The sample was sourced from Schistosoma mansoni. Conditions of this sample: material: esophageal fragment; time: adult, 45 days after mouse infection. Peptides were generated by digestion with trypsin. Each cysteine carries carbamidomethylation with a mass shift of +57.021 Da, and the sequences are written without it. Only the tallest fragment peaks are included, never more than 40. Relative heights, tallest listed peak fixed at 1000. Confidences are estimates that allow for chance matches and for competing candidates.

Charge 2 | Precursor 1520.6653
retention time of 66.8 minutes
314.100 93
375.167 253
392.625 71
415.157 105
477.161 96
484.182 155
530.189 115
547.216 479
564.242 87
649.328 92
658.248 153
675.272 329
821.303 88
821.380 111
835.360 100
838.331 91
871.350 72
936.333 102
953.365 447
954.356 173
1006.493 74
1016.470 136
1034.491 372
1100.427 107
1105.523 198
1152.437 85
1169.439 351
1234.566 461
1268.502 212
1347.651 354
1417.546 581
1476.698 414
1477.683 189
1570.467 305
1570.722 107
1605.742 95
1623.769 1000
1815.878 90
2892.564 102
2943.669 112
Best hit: KASFSQGDNVAELEFPYNGDQYDSEVM [probable]
Mods: none
Bonds covered: 9 of 26
Protein match: Uncharacterized protein (G4VJC1)
Location: 44-70
Organism: Schistosoma mansoni
Neutral mass: 3039.316 Da
Annotated peaks: b15 1623.77 | y12 1417.55 | internal PYNGD 547.22 | b12 1234.57 | b14 1476.70 | b10 1034.49 | b13 1347.65 | internal PYNGDQ 675.27 | internal PYN 375.17 | b11 1105.52 | b10-H2O 1016.47 | b8 821.38 | internal QGDN 415.16 | b15-H2O 1605.74 | b6 649.33 | a10 1006.49 | y7 871.35